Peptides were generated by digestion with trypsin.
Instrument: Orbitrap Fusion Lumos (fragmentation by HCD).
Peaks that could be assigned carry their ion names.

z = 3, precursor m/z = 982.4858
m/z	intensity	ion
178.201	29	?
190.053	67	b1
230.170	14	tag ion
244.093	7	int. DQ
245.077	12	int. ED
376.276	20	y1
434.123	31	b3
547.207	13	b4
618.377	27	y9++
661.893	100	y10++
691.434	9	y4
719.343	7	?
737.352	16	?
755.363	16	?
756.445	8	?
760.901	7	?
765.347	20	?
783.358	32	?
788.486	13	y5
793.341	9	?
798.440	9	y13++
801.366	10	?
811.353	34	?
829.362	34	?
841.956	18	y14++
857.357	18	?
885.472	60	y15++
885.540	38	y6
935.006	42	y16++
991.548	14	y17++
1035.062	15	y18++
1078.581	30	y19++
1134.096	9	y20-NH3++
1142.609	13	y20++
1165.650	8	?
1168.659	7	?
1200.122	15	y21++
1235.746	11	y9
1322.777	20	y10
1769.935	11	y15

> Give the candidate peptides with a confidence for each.
#1 [+42.0106]-M[+15.9949]EDIDQSSLVSSSADSPPRPPPAFK[+229.1629] (very high)